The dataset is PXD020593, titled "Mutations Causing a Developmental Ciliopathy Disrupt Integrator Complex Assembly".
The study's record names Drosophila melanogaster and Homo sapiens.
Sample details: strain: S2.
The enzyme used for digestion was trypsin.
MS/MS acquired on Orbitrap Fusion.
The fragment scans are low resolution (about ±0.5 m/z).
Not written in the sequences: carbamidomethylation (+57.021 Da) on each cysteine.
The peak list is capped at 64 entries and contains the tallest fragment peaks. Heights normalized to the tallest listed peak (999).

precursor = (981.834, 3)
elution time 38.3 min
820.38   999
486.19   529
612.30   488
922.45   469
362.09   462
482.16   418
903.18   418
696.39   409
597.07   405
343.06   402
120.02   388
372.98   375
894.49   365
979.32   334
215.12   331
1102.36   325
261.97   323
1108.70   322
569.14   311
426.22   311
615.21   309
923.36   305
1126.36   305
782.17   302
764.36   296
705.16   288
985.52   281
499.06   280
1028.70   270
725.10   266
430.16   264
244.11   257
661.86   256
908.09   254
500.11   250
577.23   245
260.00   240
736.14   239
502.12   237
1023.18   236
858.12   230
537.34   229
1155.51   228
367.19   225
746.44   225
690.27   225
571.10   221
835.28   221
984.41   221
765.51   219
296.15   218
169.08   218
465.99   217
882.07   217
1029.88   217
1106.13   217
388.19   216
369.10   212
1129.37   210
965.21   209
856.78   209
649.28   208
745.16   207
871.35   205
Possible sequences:
  ELDSGLLCVIGFPAFAVDDAQLIHNTK - 90%
Mods: only the fixed ones | Elemental formula: C132H207N33O41S | Matched intensity: 26% | Bond coverage: 10 of 26 | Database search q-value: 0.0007 | Measured neutral mass: 2942.480 Da | Order not fixed by the main ion series: E1-G5, G11-F12, P13-L22, N25-K27
Fragment assignments: 120.02 [immonium F], 215.12 [a2], 362.09 [y3], 499.06 [y4], 502.12 [b5], 612.30 [y5], 615.21 [b6], 820.38 [y15(2+)], 922.45 [y17(2+)], 979.32 [y18(2+)], 1028.70 [y19(2+)], 1108.70 [y20(2+)]